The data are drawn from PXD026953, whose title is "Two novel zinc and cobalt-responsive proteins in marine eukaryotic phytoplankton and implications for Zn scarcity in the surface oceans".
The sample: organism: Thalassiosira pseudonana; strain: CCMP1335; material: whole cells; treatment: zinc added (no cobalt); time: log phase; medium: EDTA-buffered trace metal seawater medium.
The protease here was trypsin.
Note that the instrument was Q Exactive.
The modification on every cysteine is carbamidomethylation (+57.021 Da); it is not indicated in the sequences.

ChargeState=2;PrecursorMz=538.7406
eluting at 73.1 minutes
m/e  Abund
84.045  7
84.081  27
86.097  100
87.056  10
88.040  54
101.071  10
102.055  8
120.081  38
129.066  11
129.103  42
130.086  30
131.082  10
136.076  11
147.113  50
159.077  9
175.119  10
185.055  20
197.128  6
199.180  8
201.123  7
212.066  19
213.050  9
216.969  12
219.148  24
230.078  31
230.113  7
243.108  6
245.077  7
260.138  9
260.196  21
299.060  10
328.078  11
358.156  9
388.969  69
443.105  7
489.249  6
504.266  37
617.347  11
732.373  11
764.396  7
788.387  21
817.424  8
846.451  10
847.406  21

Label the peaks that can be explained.
147.113	y1
260.196	y2
504.266	y4
617.347	y5
732.373	y6
847.406	y7
230.078	b2
129.103	y1-H2O
130.086	y1-NH3
212.066	b2-H2O
213.050	b2-NH3
328.078	b3-NH3
443.105	b4-NH3
88.040	a1
245.077	int DE
84.045	imm E-H2O
84.081	imm K-NH3
86.097	imm L/I
87.056	imm N
102.055	imm E

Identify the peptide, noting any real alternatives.
DNDDLDELK
Match confidence: 99%